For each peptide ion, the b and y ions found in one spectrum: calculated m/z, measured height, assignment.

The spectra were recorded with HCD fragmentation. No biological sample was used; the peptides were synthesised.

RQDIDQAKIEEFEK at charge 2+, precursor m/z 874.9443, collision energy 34
147.113: 380 y1 / 276.155: 180 y2
285.167: 70 b2 / 400.194: 580 b3
423.224: 340 y3 / 513.278: 80 b4
534.793: 200 b9++ / 552.266: 210 y4
599.315: 140 b10++ / 628.305: 1000 b5
663.836: 50 b11++ / 681.309: 220 y5
756.363: 340 b6 / 794.393: 60 y6
827.401: 900 b7 / 955.496: 470 b8
1068.580: 60 b9 / 1197.622: 140 b10
1326.665: 70 b11

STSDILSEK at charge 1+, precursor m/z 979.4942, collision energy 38
147.113: 300 y1 / 189.087: 800 b2
276.119: 70 b3 / 276.155: 120 y2
363.187: 520 y3 / 391.146: 1000 b4
476.271: 220 y4 / 504.230: 180 b5
589.356: 60 y5

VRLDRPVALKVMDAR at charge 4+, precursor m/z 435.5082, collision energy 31
175.119: 90 y1 / 246.156: 650 y2
246.615: 20 y4++ / 256.177: 20 b2
296.150: 50 y5++ / 320.698: 100 b5++
360.197: 30 y6++ / 361.183: 330 y3
416.603: 250 b11+++ / 418.759: 30 b7++
452.258: 20 y8++ / 454.277: 240 b8++
460.283: 30 b12+++ / 484.288: 70 b4
492.223: 620 y4 / 495.285: 20 y13+++
498.626: 40 b13+++ / 510.819: 410 b9++
550.318: 20 y10++ / 574.867: 1000 b10++
591.292: 220 y5 / 624.401: 50 b11++
640.389: 10 b5 / 719.387: 20 y6